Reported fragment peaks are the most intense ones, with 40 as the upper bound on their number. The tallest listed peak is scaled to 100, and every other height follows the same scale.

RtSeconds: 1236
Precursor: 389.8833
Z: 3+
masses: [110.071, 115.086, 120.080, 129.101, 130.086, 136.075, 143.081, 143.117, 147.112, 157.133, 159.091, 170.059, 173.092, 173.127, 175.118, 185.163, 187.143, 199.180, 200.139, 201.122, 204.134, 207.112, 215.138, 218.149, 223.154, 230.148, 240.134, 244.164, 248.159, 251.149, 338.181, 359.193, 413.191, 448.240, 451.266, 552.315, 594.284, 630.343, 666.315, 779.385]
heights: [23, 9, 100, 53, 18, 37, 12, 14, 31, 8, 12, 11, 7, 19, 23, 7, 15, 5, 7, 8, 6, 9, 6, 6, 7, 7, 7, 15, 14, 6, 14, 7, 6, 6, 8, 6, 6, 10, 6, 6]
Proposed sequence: SLHIPATAETK
ID confidence: 0.99
Modifications: none | Theoretical neutral mass: 1166.6295 Da | Precursor error: -1.3 ppm | Backbone bonds with an ion: 6 of 10 | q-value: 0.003 | Stretches of unproven order: S1-L2, P5-T7, A8-E9
Annotation:
147.112: y1
248.159: y2
448.240: y4
359.193: y7^2
201.122: b2
338.181: b3
451.266: b4
129.101: y1-18
130.086: y1-17
230.148: y2-18
173.127: a2
110.071: immonium H

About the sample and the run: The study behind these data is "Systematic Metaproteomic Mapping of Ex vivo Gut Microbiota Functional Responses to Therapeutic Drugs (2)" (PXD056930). Experimental condition: organism: human gut metagenome; material: feces (ex vivo cultured gut microbiota). Protein cleavage by trypsin. The peptide ions were fragmented by HCD; the mass spectrometer was Orbitrap Exploris 480.